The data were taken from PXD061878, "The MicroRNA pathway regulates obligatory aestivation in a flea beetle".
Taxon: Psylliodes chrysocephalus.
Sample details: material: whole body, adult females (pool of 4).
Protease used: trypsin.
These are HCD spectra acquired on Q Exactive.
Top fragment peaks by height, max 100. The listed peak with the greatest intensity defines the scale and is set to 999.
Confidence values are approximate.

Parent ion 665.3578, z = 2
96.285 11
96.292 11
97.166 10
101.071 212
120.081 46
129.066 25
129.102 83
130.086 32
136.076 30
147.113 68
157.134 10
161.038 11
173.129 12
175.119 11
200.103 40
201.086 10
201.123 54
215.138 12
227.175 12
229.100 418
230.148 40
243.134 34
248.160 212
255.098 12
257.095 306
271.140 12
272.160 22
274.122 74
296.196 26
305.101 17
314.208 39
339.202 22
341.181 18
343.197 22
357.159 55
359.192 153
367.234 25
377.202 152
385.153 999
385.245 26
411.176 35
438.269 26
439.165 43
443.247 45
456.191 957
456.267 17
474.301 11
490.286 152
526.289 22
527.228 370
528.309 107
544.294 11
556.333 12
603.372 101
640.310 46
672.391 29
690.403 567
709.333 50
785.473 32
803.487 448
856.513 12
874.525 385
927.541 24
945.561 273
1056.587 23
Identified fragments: y1-H2O 129.102, y1-NH3 130.086, y1 147.113, internal IS-CO 173.129, internal IS 201.123, internal LE-CO 215.138, internal LL 227.175, y2-H2O 230.148, internal LE 243.134, y2 248.160, internal AIS 272.160, b2 274.122, internal ISL-H2O 296.196, internal ISL 314.208, internal AAIS 343.197, a3 357.159, y3-H2O 359.192, y3 377.202, b3 385.153, internal AISL 385.245, b4-NH3 439.165, internal SLLE 443.247, b4 456.191, y4 490.286, b5 527.228, y5 603.372, b6 640.310, y6-H2O 672.391, y6 690.403, b7-H2O 709.333, y7-H2O 785.473, y7 803.487, y8-H2O 856.513, y8 874.525, y9-H2O 927.541, y9 945.561, y10 1056.587
Peptide call: C[Carbamidomethyl]IQ[Ammonia-loss]AAISLLETK 75%
Observed mass: 1328.701 Da